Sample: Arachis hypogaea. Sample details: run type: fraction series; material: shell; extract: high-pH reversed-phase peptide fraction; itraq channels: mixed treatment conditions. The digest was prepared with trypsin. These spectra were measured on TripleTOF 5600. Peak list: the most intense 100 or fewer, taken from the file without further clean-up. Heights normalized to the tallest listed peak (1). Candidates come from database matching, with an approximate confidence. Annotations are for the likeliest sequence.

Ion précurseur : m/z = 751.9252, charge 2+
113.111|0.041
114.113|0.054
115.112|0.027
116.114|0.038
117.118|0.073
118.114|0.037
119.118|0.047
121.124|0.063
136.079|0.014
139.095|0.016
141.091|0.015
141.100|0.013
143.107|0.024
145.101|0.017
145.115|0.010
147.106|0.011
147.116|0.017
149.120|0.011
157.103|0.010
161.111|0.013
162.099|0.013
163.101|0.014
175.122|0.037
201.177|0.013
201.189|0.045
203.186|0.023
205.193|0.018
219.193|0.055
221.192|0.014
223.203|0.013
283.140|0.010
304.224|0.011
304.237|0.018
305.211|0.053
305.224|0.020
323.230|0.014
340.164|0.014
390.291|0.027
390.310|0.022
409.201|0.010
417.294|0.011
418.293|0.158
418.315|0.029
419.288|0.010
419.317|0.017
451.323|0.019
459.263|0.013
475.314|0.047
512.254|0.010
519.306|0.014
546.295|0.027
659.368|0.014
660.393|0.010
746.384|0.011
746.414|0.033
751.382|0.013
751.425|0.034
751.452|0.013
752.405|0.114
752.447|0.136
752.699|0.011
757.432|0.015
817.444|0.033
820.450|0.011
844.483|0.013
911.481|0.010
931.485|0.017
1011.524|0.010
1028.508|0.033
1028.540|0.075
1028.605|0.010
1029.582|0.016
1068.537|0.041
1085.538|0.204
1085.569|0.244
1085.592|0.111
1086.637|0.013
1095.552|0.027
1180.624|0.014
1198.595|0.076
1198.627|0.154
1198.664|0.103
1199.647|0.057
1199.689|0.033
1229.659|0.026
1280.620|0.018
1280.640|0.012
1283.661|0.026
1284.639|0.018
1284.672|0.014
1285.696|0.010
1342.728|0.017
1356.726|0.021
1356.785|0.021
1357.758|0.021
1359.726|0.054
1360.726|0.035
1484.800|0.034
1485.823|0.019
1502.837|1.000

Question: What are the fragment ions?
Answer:
  175.122 y1 +R
  459.263 y4 +ANV
  546.295 y5 +S
  659.368 y6 +I
  746.414 y7 +S
  817.444 y8 +A
  931.485 y9 +N
  1028.540 y10 +P
  1085.569 y11 +G
  418.293 b1 +(+304.21)-I
  475.314 b2 +G
  757.432 b5 +PNA
  844.483 b6 +S
  1229.659 b10
  1011.524 y10-NH3
  1068.537 y11-NH3
  390.291 a1
  1502.837 precursor
  283.140 internal-PNA
  305.211 intact tag
  113.111 reporter
  114.113 reporter
  115.112 reporter
  116.114 reporter
  117.118 reporter
  118.114 reporter
  119.118 reporter

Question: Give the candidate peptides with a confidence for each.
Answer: (+304.21)-IGPNASISANVR 99%